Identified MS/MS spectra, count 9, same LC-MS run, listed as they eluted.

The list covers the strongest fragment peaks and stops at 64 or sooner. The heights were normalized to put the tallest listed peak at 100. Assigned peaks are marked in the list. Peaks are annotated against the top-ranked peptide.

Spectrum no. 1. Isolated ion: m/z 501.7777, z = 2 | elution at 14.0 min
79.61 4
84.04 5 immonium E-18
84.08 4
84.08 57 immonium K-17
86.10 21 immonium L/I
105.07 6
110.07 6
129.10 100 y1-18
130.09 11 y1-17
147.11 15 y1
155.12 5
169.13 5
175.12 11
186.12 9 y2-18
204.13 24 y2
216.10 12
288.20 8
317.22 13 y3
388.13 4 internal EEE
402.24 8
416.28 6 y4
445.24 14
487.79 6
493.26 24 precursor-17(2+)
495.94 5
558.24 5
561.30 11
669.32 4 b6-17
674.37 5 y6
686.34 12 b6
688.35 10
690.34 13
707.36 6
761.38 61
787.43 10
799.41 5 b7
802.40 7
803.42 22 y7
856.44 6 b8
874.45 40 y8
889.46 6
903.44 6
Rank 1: KAEEEVLGK (prob. 0.99)
Mods: none; Error: +1.5 ppm; Bond coverage: 7 of 8; Protein's organism: Toxoplasma gondii; Observed mass: 1001.541 Da; Order not shown by the fragments: none

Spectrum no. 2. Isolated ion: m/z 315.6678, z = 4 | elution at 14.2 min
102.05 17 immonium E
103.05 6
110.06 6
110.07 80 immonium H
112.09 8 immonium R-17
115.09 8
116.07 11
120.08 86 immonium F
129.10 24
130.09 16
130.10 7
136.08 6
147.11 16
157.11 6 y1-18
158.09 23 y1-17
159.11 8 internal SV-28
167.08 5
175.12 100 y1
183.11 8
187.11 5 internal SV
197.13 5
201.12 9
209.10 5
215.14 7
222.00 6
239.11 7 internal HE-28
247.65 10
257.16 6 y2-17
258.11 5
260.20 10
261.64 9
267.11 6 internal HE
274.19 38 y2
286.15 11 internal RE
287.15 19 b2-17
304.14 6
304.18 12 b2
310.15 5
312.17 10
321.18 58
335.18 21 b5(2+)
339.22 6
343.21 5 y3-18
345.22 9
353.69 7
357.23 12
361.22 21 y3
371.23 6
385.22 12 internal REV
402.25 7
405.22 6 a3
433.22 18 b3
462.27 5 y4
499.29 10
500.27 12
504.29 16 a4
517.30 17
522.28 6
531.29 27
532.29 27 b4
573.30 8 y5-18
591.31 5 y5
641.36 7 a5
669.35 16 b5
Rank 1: FREVHETSVR (prob. 0.99)
Mods: none; Error: +0.2 ppm; Bond coverage: 8 of 9; Protein's organism: Toxoplasma gondii; Observed mass: 1258.642 Da; Order not shown by the fragments: F1-R2

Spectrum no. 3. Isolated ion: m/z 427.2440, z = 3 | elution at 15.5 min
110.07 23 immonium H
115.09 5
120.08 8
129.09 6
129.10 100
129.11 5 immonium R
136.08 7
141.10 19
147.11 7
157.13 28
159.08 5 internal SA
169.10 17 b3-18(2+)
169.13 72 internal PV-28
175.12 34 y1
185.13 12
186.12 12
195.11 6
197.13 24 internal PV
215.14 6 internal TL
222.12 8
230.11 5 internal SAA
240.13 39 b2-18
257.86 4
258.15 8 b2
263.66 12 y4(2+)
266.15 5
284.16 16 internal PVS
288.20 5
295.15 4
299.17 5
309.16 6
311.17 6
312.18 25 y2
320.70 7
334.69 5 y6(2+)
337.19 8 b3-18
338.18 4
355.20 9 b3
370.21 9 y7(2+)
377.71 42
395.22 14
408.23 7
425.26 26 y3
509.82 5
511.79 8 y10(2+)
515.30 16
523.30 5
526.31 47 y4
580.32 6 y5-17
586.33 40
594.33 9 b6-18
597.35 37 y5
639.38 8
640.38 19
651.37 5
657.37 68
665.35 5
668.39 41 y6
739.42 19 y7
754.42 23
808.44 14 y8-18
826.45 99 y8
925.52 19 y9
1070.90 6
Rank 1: EKPVSAAATLHR (prob. 0.99)
Mods: none; Error: +4.5 ppm; Bond coverage: 10 of 11; Protein's organism: Toxoplasma gondii; Observed mass: 1278.710 Da; Order not shown by the fragments: E1-K2

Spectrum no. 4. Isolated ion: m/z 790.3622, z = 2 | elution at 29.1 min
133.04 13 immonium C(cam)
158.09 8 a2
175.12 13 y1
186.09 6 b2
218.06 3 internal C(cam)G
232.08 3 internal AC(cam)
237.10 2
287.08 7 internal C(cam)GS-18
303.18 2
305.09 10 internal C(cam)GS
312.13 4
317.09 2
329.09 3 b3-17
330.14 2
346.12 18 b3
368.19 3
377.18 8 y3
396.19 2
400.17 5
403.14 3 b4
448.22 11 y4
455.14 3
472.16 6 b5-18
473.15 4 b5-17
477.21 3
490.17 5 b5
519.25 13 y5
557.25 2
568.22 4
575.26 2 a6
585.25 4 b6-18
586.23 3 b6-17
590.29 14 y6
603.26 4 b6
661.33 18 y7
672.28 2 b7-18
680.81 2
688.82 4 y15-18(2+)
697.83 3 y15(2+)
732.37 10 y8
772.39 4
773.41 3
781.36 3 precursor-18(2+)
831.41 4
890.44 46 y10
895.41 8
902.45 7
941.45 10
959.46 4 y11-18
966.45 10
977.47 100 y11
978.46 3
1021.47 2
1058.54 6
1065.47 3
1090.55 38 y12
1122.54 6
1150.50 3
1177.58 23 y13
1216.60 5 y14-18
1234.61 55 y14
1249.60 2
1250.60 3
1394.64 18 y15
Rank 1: NAC(cam)GSLSTGAAAAASDR (prob. 0.99)
Mods: carbamidomethylation on C3; Error: +2.7 ppm; Bond coverage: 13 of 16; Protein's organism: Toxoplasma gondii; Observed mass: 1578.710 Da; Order not shown by the fragments: N1-A2, T8-G9, S15-D16

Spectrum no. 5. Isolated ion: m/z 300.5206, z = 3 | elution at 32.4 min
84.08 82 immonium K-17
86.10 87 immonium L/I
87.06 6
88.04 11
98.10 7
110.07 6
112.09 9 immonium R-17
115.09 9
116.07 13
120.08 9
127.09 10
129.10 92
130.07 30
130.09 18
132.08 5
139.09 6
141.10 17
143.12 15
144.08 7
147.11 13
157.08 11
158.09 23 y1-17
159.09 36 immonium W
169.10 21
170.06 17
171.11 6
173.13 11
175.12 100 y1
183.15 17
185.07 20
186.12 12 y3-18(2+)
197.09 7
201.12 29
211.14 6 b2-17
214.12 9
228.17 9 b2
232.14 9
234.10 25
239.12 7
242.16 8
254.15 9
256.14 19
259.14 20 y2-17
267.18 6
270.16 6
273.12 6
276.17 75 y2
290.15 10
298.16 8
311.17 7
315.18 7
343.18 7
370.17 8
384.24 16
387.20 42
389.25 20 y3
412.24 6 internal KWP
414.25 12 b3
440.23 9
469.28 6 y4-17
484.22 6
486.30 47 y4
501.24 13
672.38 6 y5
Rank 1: VKWPITR (prob. 0.98)
Mods: none; Error: +1.2 ppm; Bond coverage: 5 of 6; Protein's organism: Toxoplasma gondii; Observed mass: 898.540 Da; Order not shown by the fragments: V1-K2

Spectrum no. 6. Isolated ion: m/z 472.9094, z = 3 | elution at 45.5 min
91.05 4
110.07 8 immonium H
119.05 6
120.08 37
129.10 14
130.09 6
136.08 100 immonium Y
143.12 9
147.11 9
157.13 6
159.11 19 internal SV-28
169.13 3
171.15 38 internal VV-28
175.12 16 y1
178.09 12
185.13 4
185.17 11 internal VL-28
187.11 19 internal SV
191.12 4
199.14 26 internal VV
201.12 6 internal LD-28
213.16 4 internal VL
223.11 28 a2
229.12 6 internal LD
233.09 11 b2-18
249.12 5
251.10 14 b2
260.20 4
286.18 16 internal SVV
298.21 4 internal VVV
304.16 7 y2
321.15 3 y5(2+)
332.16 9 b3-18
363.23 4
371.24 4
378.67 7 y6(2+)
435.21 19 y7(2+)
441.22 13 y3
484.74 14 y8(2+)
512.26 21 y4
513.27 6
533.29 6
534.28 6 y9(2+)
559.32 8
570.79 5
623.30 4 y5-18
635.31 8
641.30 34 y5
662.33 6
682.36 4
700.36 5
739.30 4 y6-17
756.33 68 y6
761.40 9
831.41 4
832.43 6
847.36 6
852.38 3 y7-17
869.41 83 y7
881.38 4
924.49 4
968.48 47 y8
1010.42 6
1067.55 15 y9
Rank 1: YSVVVLDEAHER (prob. 0.99)
Mods: none; Error: +1.3 ppm; Bond coverage: 10 of 11; Observed mass: 1415.706 Da; Order not shown by the fragments: Y1-S2

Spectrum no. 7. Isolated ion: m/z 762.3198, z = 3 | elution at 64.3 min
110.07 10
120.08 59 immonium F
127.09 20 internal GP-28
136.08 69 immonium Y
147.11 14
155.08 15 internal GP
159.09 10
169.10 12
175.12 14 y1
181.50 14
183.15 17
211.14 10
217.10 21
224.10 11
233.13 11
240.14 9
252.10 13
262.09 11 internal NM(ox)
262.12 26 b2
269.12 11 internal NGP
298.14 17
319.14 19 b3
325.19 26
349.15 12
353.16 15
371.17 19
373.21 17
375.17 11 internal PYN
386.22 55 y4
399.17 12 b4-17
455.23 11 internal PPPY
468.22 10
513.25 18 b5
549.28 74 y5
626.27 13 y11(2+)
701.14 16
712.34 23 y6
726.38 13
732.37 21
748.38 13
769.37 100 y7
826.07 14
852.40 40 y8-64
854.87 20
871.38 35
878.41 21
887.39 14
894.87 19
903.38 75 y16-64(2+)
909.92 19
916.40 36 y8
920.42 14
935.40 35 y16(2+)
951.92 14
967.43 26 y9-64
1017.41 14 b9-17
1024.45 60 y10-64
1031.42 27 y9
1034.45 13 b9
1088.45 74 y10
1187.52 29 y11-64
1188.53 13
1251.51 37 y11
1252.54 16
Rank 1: FNGPPPYNM(ox)YGDM(ox)GYYGGPR (prob. 0.99)
Mods: oxidation on M9 and oxidation on M13; Error: +1.0 ppm; Bond coverage: 13 of 19; Protein's organism: Toxoplasma gondii; Observed mass: 2283.938 Da; Order not shown by the fragments: F1-N2, P6-M9, G17-P19

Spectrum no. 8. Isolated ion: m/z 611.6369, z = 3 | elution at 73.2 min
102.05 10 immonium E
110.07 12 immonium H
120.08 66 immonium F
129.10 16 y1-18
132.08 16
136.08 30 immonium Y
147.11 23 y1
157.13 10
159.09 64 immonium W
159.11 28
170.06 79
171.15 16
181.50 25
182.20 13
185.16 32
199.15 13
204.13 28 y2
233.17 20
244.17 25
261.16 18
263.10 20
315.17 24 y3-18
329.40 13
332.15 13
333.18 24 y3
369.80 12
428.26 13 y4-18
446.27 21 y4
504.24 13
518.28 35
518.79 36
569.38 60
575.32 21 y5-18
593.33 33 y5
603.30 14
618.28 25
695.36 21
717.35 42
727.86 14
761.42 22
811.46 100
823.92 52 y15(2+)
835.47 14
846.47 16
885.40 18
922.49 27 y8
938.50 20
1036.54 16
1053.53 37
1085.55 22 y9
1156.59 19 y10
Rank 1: WPAGHQAYSELFLEGK (prob. 0.99)
Mods: none; Error: -0.3 ppm; Bond coverage: 9 of 15; Protein's organism: Toxoplasma gondii; Observed mass: 1831.889 Da; Order not shown by the fragments: P2-Q6, S9-L11

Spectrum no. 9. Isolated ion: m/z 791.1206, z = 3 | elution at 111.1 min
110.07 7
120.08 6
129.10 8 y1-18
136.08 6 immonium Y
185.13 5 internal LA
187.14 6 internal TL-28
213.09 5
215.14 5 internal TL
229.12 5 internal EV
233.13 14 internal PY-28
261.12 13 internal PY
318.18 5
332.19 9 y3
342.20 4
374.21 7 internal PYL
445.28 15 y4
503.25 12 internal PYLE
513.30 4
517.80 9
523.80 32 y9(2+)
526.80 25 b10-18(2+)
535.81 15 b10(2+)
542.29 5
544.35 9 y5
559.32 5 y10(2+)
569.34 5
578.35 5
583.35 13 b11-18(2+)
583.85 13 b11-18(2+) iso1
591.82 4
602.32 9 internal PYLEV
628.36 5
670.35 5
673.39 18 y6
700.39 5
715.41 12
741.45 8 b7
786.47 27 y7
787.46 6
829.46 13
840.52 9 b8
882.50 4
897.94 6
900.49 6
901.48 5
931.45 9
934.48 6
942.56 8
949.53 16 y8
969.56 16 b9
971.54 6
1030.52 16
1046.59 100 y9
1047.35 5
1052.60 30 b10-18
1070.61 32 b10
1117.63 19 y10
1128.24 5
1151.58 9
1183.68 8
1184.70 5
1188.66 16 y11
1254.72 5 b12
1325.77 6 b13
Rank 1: LGTVKLEVETLAAPYLEVLNAK (prob. 0.98)
Mods: none; Error: -0.4 ppm; Bond coverage: 13 of 21; Protein's organism: Toxoplasma gondii; Observed mass: 2370.340 Da; Order not shown by the fragments: L1-E7, N20-K22

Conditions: Sample origin: Toxoplasma gondii ME49. Sample conditions: strain: ME49; extract: in-gel tryptic digest. Proteins were digested with trypsin. Analysis was carried out on Orbitrap Eclipse.